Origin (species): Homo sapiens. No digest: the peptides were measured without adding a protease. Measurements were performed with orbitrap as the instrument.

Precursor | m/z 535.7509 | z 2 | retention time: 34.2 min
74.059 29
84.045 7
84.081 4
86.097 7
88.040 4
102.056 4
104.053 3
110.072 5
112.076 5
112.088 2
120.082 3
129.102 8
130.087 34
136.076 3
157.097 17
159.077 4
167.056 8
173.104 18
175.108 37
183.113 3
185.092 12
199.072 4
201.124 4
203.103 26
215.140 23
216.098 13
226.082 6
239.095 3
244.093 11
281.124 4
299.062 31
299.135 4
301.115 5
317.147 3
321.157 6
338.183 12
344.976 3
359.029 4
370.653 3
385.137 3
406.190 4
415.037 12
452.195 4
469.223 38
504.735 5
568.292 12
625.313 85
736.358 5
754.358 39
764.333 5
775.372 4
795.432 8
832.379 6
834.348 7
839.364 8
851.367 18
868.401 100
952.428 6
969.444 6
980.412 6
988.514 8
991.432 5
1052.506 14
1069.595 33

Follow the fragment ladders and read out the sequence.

Precursor record: m/z 535.7509 | charge 2+ | neutral mass 1069.487 Da.

y series, reading in from the C-terminus, initial value water plus a proton (19.018):
y2 338.183: +319.165 = maybe R + Y; order not shown
y3 469.223: +131.040 = M
y4 568.292: +99.069 = V
y5 625.313: +57.021 = G
y6 754.358: +129.045 = E
y7 868.401: +114.043 = N
y8 969.444: +101.043 = T
Going from the last y ion to the whole peptide (MH+): 101.05 = T

b series from the N-terminal end, starting value H+ (1.007):
b2 203.103: +202.096 = maybe A + M, or C + V, or T + T; order not shown
b3 317.147: +114.044 = N

That gives TTNEGVM[319.165]; these steps do not settle the rest.

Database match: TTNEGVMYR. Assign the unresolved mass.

319.165 Da is YR, whose residues add up to 319.164.
Calculated mass 1069.486 Da; observed 1069.487 Da.

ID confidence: 99%
Fragment matches: 74.059 a1 | 84.045 E-H2O immonium | 102.056 E immonium | 104.053 M immonium | 112.088 R-NH3 immonium | 129.102 internal GV-CO | 136.076 Y immonium | 157.097 internal GV | 175.108 a2 | 185.092 b2-H2O | 203.103 b2 | 216.098 internal TN | 226.082 internal NE-H2O | 244.093 internal NE | 299.135 b3-H2O | 301.115 internal NEG | 317.147 b3 | 321.157 y2-NH3 | 338.183 y2 | 452.195 y3-NH3 | 469.223 y3 | 568.292 y4 | 625.313 y5 | 754.358 y6 | 851.367 y7-NH3 | 868.401 y7 | 952.428 y8-NH3 | 969.444 y8